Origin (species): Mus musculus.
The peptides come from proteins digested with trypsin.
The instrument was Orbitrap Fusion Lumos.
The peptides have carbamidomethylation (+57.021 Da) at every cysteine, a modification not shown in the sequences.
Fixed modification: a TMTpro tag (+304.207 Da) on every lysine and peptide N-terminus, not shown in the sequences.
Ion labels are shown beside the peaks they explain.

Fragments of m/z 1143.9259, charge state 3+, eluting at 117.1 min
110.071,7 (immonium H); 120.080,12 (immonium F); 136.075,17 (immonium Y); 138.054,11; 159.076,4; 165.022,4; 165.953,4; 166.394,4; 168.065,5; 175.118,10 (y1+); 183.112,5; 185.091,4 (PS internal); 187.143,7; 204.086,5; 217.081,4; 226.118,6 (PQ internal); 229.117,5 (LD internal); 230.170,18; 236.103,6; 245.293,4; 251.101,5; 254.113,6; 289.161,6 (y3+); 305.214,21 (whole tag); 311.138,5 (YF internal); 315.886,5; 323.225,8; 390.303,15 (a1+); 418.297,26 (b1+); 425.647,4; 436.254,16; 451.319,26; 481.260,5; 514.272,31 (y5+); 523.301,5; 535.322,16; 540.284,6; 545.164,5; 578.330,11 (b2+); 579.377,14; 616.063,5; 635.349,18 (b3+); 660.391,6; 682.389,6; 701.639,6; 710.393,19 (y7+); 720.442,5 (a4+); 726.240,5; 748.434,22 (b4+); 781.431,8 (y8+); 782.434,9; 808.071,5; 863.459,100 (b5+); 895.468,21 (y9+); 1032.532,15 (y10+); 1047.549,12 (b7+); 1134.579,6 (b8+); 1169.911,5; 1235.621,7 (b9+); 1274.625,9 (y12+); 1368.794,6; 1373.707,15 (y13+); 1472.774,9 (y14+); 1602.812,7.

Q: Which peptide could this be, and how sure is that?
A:
1. ICGLDPSSTLGIYFEVVNQHNAPVPQGGR: high

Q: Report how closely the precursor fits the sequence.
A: Referenced to the computed m/z of 1143.9230, the error is +2.5 ppm.

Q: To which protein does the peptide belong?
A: Protein transport protein Sec23B (Sec23b, Q9D662), residues 450 to 478.